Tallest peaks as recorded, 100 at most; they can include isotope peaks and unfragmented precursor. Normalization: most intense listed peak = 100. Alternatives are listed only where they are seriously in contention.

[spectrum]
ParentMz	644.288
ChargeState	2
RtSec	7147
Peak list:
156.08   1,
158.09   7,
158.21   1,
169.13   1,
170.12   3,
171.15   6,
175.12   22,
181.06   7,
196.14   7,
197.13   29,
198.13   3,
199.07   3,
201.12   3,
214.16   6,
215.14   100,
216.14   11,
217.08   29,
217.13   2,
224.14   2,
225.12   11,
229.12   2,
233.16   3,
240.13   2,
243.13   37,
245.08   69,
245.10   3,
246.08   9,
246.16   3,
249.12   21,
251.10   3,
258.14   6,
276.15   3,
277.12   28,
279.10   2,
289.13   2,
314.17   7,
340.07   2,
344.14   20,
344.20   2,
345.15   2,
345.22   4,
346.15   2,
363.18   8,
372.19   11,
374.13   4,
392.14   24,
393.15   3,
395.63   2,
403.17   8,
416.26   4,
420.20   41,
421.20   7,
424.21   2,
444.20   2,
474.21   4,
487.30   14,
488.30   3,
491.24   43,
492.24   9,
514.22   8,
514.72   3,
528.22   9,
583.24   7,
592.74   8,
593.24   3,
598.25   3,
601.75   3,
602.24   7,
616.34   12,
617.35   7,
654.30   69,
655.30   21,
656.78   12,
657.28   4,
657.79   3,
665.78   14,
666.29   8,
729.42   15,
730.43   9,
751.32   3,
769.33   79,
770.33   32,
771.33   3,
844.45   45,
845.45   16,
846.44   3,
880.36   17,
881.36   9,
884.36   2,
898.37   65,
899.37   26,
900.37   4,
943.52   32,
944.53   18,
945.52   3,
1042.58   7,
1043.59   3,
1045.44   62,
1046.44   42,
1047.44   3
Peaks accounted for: y1-NH3 at 158.09, y1 at 175.12, a2 at 215.14, a2 isotope at 216.14, int. ED-CO at 217.08, b2-H2O at 225.12, b2 at 243.13, int. ED at 245.08, int. ED isotope at 246.08, int. FE-CO at 249.12, int. DY-CO at 251.10, int. FE at 277.12, int. DY at 279.10, y2-NH3 at 289.13, y3 at 363.18, b3-H2O at 372.19, int. FED-H2O at 374.13, int. FED at 392.14, int. FED isotope at 393.15, y4-NH3 at 403.17, y4 at 420.20, y4 isotope at 421.20, y5-NH3 at 474.21, y5 at 491.24, y5 isotope at 492.24, y9-H2O++ at 514.22, y9-H2O++ isotope at 514.72, y6 at 654.30, y6 isotope at 655.30, y7-H2O at 751.32, y7 at 769.33, y7 isotope at 770.33, y7 2nd isotope at 771.33, y8-H2O at 880.36, y8-H2O isotope at 881.36, y8 at 898.37, y8 isotope at 899.37, y8 2nd isotope at 900.37, y9 at 1045.44, y9 isotope at 1046.44, y9 2nd isotope at 1047.44
Best hit: ELFEDYAGGMR, probability 0.99
Elemental formula: C56H82N14O19S
Theoretical neutral mass: 1286.5601 Da
Matched intensity: 70%
Backbone bonds with an ion: 8 of 10
Source protein: NADH-quinone oxidoreductase subunit F (nuoF, Q9I0J7)
Measured neutral mass: 1286.561 Da
Residues whose order the peaks leave open: E1-L2, G9-M10

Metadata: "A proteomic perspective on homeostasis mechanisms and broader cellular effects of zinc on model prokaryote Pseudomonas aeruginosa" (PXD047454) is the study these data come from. The biological source of the sample is Pseudomonas aeruginosa PAO1. The sample: material: cells; medium: M9 minimal medium; time: 16 h (mid-log phase). Protein cleavage by trypsin. Data were collected on Q Exactive.